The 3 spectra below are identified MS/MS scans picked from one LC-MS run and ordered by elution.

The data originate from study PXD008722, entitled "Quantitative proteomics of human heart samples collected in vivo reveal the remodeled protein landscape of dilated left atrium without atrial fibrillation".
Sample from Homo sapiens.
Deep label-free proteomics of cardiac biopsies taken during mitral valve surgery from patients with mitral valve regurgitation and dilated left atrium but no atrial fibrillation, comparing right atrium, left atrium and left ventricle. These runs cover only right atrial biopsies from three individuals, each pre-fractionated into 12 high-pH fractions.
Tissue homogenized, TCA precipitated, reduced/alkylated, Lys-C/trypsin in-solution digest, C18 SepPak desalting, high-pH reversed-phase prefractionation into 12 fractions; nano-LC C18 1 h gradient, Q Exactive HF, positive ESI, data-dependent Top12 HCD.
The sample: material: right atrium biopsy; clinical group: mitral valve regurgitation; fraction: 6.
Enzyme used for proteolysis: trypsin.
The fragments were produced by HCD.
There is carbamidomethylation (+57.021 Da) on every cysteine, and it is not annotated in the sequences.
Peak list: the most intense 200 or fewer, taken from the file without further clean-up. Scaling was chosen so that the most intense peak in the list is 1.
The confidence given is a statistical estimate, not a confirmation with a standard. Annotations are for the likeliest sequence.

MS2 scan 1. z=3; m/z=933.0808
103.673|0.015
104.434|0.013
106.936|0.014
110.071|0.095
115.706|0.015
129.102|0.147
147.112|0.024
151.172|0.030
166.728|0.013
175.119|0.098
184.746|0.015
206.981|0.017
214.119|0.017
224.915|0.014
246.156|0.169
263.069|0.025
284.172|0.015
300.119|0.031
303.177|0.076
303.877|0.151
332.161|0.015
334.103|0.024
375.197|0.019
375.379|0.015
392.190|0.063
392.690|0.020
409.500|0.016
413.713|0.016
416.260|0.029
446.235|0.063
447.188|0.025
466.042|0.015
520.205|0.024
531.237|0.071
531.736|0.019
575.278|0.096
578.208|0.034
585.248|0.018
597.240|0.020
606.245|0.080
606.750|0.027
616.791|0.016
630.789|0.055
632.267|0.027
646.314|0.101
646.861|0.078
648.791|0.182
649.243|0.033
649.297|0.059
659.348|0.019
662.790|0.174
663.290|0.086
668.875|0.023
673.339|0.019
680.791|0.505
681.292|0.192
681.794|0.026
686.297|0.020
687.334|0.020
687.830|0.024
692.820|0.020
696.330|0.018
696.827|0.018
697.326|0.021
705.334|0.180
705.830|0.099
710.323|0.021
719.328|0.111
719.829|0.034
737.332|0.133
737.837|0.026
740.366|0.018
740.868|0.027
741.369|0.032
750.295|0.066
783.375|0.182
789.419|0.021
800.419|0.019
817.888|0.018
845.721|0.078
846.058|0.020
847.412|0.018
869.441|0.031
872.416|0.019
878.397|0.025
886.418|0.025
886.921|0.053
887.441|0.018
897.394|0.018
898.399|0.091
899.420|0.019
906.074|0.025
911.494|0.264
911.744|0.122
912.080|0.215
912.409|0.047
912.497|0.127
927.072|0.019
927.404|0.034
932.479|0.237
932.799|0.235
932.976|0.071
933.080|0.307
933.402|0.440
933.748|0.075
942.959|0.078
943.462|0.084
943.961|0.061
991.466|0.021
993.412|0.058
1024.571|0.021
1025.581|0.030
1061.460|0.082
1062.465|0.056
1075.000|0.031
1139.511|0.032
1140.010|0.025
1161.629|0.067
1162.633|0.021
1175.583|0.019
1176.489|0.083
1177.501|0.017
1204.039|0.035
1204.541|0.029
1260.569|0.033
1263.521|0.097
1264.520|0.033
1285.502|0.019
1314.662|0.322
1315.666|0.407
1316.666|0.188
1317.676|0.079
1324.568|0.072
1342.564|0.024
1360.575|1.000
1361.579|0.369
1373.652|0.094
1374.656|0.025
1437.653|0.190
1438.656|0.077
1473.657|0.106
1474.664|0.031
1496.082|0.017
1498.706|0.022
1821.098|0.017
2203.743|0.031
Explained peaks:
| m/z | ion |
|---|---|
| 110.071 | imm. H |
| 175.119 | y1 |
| 246.156 | y2 |
| 263.069 | b2 |
| 300.119 | PSD internal |
| 332.161 | W(diox)I internal |
| 334.103 | DW(diox) internal |
| 375.197 | y3 |
| 392.190 | y7++ |
| 392.690 | y7++ iso1 |
| 446.235 | y4 |
| 447.188 | DW(diox)I internal |
| 520.205 | b4 |
| 531.237 | y9++ |
| 531.736 | y9++ iso1 |
| 575.278 | y5 |
| 578.208 | PSDYD internal |
| 585.248 | b5-CH4SO |
| 597.240 | b9-H2O++ |
| 606.245 | b9++ |
| 606.750 | b9++ iso1 |
| 632.267 | y11++ |
| 646.314 | y6 |
| 649.243 | b5 |
| 662.790 | b10++ |
| 663.290 | b10++ iso1 |
| 680.791 | y12++ |
| 681.292 | y12++ iso1 |
| 681.794 | y12++ iso2 |
| 686.297 | b6-CH4SO |
| 710.323 | b11-H2O++ |
| 719.328 | b11++ |
| 719.829 | b11++ iso1 |
| 737.332 | y13++ |
| 737.837 | y13++ iso1 |
| 750.295 | b6 |
| 783.375 | y7 |
| 845.721 | y21+++ |
| 846.058 | y21+++ iso1 |
| 878.397 | b7 |
| 898.399 | y8 |
| 911.744 | parent-CH4SO+++ |
| 912.080 | parent-CH4SO+++ iso1 |
| 912.409 | parent-CH4SO+++ iso2 |
| 927.072 | parent-H2O+++ |
| 927.404 | parent-H2O+++ iso1 |
| 933.080 | parent+++ |
| 993.412 | b8 |
| 1061.460 | y9 |
| 1062.465 | y9 iso1 |
| 1075.000 | y18++ |
| 1139.511 | y19++ |
| 1140.010 | y19++ iso1 |
| 1176.489 | y10 |
| 1177.501 | y10 iso1 |
| 1204.039 | y20++ |
| 1204.541 | y20++ iso1 |
| 1260.569 | b10-CH4SO |
| 1263.521 | y11 |
| 1264.520 | y11 iso1 |
| 1324.568 | b10 |
| 1342.564 | y12-H2O |
| 1360.575 | y12 |
| 1361.579 | y12 iso1 |
| 1373.652 | b11-CH4SO |
| 1374.656 | b11-CH4SO iso1 |
| 1437.653 | b11 |
| 1438.656 | b11 iso1 |
| 1473.657 | y13 |
| 1474.664 | y13 iso1 |
Interpretation: M(ox)DKEETKDW(diox)ILPSDYDHAEAEAR
Posterior probability: 90%
Competing matches: none in contention
Molecular formula: C118H177N31O46S
Theoretical neutral mass: 2796.2185 Da
Share of listed intensity explained: 57%
Protein's organism: Homo sapiens

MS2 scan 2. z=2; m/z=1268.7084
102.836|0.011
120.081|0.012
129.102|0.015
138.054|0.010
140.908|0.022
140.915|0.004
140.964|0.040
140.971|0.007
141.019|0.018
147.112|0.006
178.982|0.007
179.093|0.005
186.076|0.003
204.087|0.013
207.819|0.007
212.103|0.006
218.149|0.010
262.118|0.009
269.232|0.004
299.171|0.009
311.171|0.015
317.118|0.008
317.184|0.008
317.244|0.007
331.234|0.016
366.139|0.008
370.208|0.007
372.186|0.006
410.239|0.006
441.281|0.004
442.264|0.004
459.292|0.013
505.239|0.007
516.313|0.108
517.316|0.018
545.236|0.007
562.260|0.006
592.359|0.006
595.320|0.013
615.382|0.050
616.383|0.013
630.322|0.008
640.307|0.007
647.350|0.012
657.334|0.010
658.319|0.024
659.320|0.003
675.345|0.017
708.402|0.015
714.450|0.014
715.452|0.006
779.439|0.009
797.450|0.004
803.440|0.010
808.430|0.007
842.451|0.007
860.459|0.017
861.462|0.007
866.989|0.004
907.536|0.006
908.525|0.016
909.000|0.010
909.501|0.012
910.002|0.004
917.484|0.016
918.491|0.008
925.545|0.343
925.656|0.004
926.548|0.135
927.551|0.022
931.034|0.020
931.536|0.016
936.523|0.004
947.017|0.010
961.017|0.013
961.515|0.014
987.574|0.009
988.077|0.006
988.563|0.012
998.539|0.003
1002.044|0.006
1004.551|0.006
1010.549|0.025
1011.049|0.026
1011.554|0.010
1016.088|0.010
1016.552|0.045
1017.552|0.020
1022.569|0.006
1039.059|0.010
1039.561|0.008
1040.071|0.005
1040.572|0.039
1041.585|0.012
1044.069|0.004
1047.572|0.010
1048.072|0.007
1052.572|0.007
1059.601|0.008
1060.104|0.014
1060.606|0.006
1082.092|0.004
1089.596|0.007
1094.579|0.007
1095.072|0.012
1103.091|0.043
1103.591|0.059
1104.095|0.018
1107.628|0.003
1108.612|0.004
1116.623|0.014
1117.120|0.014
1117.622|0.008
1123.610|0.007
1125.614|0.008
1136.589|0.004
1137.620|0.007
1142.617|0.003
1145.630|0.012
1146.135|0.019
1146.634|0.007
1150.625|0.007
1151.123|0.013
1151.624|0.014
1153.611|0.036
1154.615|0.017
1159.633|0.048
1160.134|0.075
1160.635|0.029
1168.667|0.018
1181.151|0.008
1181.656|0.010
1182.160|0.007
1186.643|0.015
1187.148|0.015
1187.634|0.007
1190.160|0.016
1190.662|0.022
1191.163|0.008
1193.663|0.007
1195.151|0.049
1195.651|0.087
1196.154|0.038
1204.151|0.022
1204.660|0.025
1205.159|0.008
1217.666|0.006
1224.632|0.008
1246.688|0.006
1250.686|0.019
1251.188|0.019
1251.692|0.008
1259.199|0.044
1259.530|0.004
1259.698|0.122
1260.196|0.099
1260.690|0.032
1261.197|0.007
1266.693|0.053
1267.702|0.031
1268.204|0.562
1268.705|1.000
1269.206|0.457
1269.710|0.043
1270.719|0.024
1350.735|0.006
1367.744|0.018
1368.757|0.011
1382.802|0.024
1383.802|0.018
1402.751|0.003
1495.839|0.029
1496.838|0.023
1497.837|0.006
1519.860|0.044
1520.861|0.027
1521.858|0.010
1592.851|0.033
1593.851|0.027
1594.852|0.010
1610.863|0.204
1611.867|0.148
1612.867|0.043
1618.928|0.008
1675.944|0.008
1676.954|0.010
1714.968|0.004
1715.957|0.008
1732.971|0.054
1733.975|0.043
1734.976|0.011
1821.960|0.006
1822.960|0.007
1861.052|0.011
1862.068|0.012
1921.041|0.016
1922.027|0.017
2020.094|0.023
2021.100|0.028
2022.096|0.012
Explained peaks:
| m/z | ion |
|---|---|
| 120.081 | imm. F |
| 129.102 | a2 |
| 147.112 | y1 |
| 212.103 | PN internal |
| 218.149 | y2 |
| 262.118 | FN internal |
| 299.171 | GQL internal |
| 311.171 | PNV internal |
| 331.234 | y3 |
| 370.208 | NVVG internal |
| 372.186 | NSGL internal |
| 410.239 | PNVV internal |
| 441.281 | y4-H2O |
| 442.264 | y4-NH3 |
| 459.292 | y4 |
| 505.239 | b5 |
| 516.313 | y5 |
| 517.316 | y5 iso1 |
| 545.236 | b6-NH3 |
| 562.260 | b6 |
| 595.320 | PNVVGQ internal |
| 615.382 | y6 |
| 616.383 | y6 iso1 |
| 647.350 | a7 |
| 657.334 | b7-H2O |
| 658.319 | b7-NH3 |
| 659.320 | b7-NH3 iso1 |
| 675.345 | b7 |
| 714.450 | y7 |
| 715.452 | y7 iso1 |
| 803.440 | b8 |
| 842.451 | b9-H2O |
| 860.459 | b9 |
| 861.462 | b9 iso1 |
| 866.989 | y17++ |
| 908.525 | y9-NH3 |
| 917.484 | b10 |
| 918.491 | b10 iso1 |
| 925.545 | y9 |
| 926.548 | y9 iso1 |
| 927.551 | y9 iso2 |
| 931.034 | y18++ |
| 931.536 | y18++ iso1 |
| 961.017 | b19++ |
| 961.515 | b19++ iso1 |
| 987.574 | y19++ |
| 988.077 | y19++ iso1 |
| 988.563 | a11 |
| 998.539 | b11-H2O |
| 1002.044 | b20-NH3++ |
| 1010.549 | b20++ |
| 1011.049 | b20++ iso1 |
| 1011.554 | b20++ iso2 |
| 1016.088 | y20++ |
| 1016.552 | b11 |
| 1017.552 | b11 iso1 |
| 1022.569 | y10-H2O |
| 1039.059 | b21++ |
| 1039.561 | b21++ iso1 |
| 1040.071 | b21++ iso2 |
| 1040.572 | y10 |
| 1059.601 | y21++ |
| 1060.104 | y21++ iso1 |
| 1060.606 | y21++ iso2 |
| 1094.579 | b22-NH3++ |
| 1095.072 | b22-NH3++ iso1 |
| 1103.091 | b22++ |
| 1103.591 | b22++ iso1 |
| 1104.095 | b22++ iso2 |
| 1107.628 | y22-H2O++ |
| 1116.623 | y22++ |
| 1117.120 | y22++ iso1 |
| 1117.622 | y22++ iso2 |
| 1125.614 | a12 |
| 1136.589 | b12-NH3 |
| 1150.625 | b23-H2O++ |
| 1151.123 | b23-NH3++ |
| 1151.624 | b23-NH3++ iso1 |
| 1153.611 | b12 |
| 1154.615 | b12 iso1 |
| 1159.633 | b23++ |
| 1160.134 | b23++ iso1 |
| 1160.635 | b23++ iso2 |
| 1168.667 | y11 |
| 1181.151 | y23-H2O++ |
| 1181.656 | y23-H2O++ iso1 |
| 1182.160 | y23-H2O++ iso2 |
| 1186.643 | b24-NH3++ |
| 1187.148 | b24-NH3++ iso1 |
| 1190.160 | y23++ |
| 1190.662 | y23++ iso1 |
| 1191.163 | y23++ iso2 |
| 1195.151 | b24++ |
| 1195.651 | b24++ iso1 |
| 1196.154 | b24++ iso2 |
| 1259.199 | parent-H2O++ |
| 1259.698 | parent-NH3++ |
| 1260.196 | parent-NH3++ iso1 |
| 1260.690 | parent-NH3++ iso2 |
| 1261.197 | parent-NH3++ iso3 |
| 1266.693 | b13 |
| 1267.702 | b13 iso1 |
| 1268.204 | parent++ |
| 1268.705 | parent++ iso1 |
| 1269.206 | parent++ iso2 |
| 1269.710 | parent++ iso3 |
| 1367.744 | b14 |
| 1368.757 | b14 iso1 |
| 1382.802 | y13 |
| 1383.802 | y13 iso1 |
| 1495.839 | b15 |
| 1496.838 | b15 iso1 |
| 1497.837 | b15 iso2 |
| 1519.860 | y14 |
| 1520.861 | y14 iso1 |
| 1521.858 | y14 iso2 |
| 1592.851 | b16-H2O |
| 1593.851 | b16-H2O iso1 |
| 1594.852 | b16-H2O iso2 |
| 1610.863 | b16 |
| 1611.867 | b16 iso1 |
| 1612.867 | b16 iso2 |
| 1618.928 | y15 |
| 1675.944 | y16 |
| 1676.954 | y16 iso1 |
| 1714.968 | y17-H2O |
| 1715.957 | y17-H2O iso1 |
| 1732.971 | y17 |
| 1733.975 | y17 iso1 |
| 1734.976 | y17 iso2 |
| 1821.960 | b18 |
| 1822.960 | b18 iso1 |
| 1861.052 | y18 |
| 1862.068 | y18 iso1 |
| 1921.041 | b19 |
| 2020.094 | b20 |
| 2021.100 | b20 iso1 |
| 2022.096 | b20 iso2 |
Interpretation: GVFNSGLKGGVHLTKDPNVVGQLAK isolated at M+1
Posterior probability: 99%
Competing matches: none in contention
Molecular formula: C113H187N33O33
Theoretical neutral mass: 2534.3969 Da
Share of listed intensity explained: 90%
Protein's organism: Homo sapiens

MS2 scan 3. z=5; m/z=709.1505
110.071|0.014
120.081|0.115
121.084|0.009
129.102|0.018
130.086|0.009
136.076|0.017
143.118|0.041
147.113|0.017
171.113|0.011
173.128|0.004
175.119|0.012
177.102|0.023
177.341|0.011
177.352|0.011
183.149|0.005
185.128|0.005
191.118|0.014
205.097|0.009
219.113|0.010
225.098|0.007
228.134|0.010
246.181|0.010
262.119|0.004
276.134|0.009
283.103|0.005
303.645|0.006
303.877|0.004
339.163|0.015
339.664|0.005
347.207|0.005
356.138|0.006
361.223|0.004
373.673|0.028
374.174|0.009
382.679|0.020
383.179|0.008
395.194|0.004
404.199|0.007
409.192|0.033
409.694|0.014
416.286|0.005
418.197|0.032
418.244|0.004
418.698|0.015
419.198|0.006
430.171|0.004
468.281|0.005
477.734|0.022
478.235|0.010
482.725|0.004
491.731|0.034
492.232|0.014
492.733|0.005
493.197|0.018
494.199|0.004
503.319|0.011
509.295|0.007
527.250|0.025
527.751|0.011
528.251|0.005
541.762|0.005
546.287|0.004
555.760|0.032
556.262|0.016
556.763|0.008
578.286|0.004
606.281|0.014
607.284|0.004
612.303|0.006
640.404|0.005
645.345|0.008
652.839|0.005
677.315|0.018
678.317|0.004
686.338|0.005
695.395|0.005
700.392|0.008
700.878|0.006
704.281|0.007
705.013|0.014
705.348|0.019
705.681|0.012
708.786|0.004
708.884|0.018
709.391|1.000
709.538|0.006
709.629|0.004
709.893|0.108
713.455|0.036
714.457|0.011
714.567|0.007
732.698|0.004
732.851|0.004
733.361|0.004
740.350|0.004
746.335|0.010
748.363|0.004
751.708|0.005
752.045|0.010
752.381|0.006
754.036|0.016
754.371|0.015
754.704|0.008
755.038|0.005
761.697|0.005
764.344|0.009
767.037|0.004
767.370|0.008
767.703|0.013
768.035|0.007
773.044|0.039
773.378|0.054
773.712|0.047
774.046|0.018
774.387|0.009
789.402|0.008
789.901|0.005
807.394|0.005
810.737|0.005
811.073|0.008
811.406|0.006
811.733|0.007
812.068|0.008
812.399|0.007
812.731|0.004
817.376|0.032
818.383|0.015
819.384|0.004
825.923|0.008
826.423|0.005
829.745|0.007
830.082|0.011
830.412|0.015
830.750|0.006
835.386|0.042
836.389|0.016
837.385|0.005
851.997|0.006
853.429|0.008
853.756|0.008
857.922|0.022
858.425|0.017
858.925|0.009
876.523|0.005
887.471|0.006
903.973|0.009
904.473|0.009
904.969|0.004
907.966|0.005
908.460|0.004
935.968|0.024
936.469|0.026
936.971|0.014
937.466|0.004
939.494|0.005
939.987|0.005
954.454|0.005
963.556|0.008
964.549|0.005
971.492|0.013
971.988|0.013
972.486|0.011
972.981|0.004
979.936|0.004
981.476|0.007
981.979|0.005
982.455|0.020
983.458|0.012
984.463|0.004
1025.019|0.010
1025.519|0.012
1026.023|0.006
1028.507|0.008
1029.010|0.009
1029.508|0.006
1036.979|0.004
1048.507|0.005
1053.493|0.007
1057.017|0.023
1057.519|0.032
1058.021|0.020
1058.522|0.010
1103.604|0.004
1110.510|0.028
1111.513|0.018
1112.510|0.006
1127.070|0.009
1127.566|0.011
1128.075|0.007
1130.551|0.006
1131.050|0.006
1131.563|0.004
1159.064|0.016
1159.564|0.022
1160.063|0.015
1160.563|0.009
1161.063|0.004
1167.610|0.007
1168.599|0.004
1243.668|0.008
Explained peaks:
| m/z | ion |
|---|---|
| 110.071 | imm. H |
| 120.081 | imm. F |
| 121.084 | imm. F iso1 |
| 129.102 | y1-H2O |
| 130.086 | y1-NH3 |
| 136.076 | imm. Y |
| 143.118 | GI-CO internal |
| 147.113 | y1 |
| 171.113 | GI internal |
| 177.102 | GF-CO internal |
| 185.128 | LA internal |
| 191.118 | AF-CO internal |
| 205.097 | GF internal |
| 219.113 | AF internal |
| 225.098 | b2 |
| 228.134 | GIG internal |
| 246.181 | y2 |
| 262.119 | GFG internal |
| 276.134 | FAG internal |
| 303.645 | b5++ |
| 339.163 | b6++ |
| 339.664 | b6++ iso1 |
| 356.138 | b3 |
| 373.673 | b7-H2O++ |
| 374.174 | b7-H2O++ iso1 |
| 382.679 | b7++ |
| 383.179 | b7++ iso1 |
| 409.192 | b8-H2O++ |
| 409.694 | b8-H2O++ iso1 |
| 416.286 | y4 |
| 418.197 | b8++ |
| 418.698 | b8++ iso1 |
| 419.198 | b8++ iso2 |
| 468.281 | PISGL internal |
| 482.725 | b9-H2O++ |
| 491.731 | b9++ |
| 492.232 | b9++ iso1 |
| 492.733 | b9++ iso2 |
| 493.197 | b4 |
| 494.199 | b4 iso1 |
| 503.319 | y5 |
| 527.250 | b10++ |
| 527.751 | b10++ iso1 |
| 528.251 | b10++ iso2 |
| 555.760 | b11++ |
| 556.262 | b11++ iso1 |
| 556.763 | b11++ iso2 |
| 578.286 | a5 |
| 606.281 | b5 |
| 607.284 | b5 iso1 |
| 612.303 | b12++ |
| 652.839 | y12++ |
| 677.315 | b6 |
| 678.317 | b6 iso1 |
| 705.013 | y20+++ |
| 705.348 | y20+++ iso1 |
| 705.681 | y20+++ iso2 |
| 713.455 | y7 |
| 714.457 | y7 iso1 |
| 732.851 | y13++ |
| 746.335 | b7-H2O |
| 754.036 | y21+++ |
| 754.371 | y21+++ iso1 |
| 754.704 | y21+++ iso2 |
| 755.038 | y21+++ iso3 |
| 764.344 | b7 |
| 773.044 | y22+++ |
| 773.378 | y22+++ iso1 |
| 773.712 | y22+++ iso2 |
| 774.046 | y22+++ iso3 |
| 807.394 | a8 |
| 810.737 | y23+++ |
| 811.073 | y23+++ iso1 |
| 811.406 | y23+++ iso2 |
| 811.733 | y23+++ iso3 |
| 817.376 | b8-H2O |
| 818.383 | b8-H2O iso1 |
| 819.384 | b8-H2O iso2 |
| 825.923 | y15-CH4SO++ |
| 826.423 | y15-CH4SO++ iso1 |
| 829.745 | y24+++ |
| 830.082 | y24+++ iso1 |
| 830.412 | y24+++ iso2 |
| 830.750 | y24+++ iso3 |
| 835.386 | b8 |
| 836.389 | b8 iso1 |
| 837.385 | b8 iso2 |
| 853.429 | y25+++ |
| 853.756 | y25+++ iso1 |
| 857.922 | y15++ |
| 858.425 | y15++ iso1 |
| 858.925 | y15++ iso2 |
| 876.523 | y8 |
| 903.973 | y17-CH4SO++ |
| 904.473 | y17-CH4SO++ iso1 |
| 904.969 | y17-CH4SO++ iso2 |
| 935.968 | y17++ |
| 936.469 | y17++ iso1 |
| 936.971 | y17++ iso2 |
| 937.466 | y17++ iso3 |
| 954.454 | a9 |
| 963.556 | y9 |
| 971.492 | y18++ |
| 971.988 | y18++ iso1 |
| 972.486 | y18++ iso2 |
| 972.981 | y18++ iso3 |
| 982.455 | b9 |
| 983.458 | b9 iso1 |
| 984.463 | b9 iso2 |
| 1025.019 | y20-CH4SO++ |
| 1025.519 | y20-CH4SO++ iso1 |
| 1026.023 | y20-CH4SO++ iso2 |
| 1028.507 | y19++ |
| 1029.010 | y19++ iso1 |
| 1029.508 | y19++ iso2 |
| 1048.507 | y20-NH3++ |
| 1053.493 | b10 |
| 1057.017 | y20++ |
| 1057.519 | y20++ iso1 |
| 1058.021 | y20++ iso2 |
| 1058.522 | y20++ iso3 |
| 1103.604 | y11-CH4SO |
| 1110.510 | b11 |
| 1111.513 | b11 iso1 |
| 1112.510 | b11 iso2 |
| 1127.070 | y22-CH4SO++ |
| 1127.566 | y22-CH4SO++ iso1 |
| 1128.075 | y22-CH4SO++ iso2 |
| 1130.551 | y21++ |
| 1131.050 | y21++ iso1 |
| 1159.064 | y22++ |
| 1159.564 | y22++ iso1 |
| 1160.063 | y22++ iso2 |
| 1160.563 | y22++ iso3 |
| 1167.610 | y11 |
Interpretation: SHMHLASAFAGIGFGNAGVHLCHGM(ox)SYPISGLVK isolated at M+2
Posterior probability: 99%
Competing matches: none in contention
Molecular formula: C157H239N45O43S3
Theoretical neutral mass: 3538.7061 Da
Share of listed intensity explained: 55%
Protein's organism: Homo sapiens